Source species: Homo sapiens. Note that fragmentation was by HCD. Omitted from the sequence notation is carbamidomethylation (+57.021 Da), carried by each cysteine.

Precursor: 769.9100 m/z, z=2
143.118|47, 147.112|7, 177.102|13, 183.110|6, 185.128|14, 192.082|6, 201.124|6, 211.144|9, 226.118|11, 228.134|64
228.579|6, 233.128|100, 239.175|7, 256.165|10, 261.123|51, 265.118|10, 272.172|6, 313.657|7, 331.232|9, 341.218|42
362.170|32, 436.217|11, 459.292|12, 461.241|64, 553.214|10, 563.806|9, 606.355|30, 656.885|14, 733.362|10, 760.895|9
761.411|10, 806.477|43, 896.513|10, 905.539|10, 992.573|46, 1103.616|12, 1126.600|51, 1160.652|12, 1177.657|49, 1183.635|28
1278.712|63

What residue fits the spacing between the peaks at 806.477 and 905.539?
The two peaks differ by 99.062; this matches valine (V), residue mass 99.068.

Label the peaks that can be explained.
y_1 +K = 147.112, y_3 +AL = 331.232, y_4 +Q = 459.292, y_5 +F = 606.355, y_7 +SL = 806.477, y_8 +V = 905.539, y_9 +S = 992.573, y_11 +GQ = 1177.657, y_12 +T = 1278.712, b_2 +PY = 261.123, b_3 +T = 362.170, y_10-NH3 = 1103.616, a_2 = 233.128, internal-SL-H2O = 183.110, internal-AL = 185.128, internal-SL = 201.124, internal-YT = 265.118

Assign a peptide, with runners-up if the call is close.
PYTGQSVSLFQALK - 0.90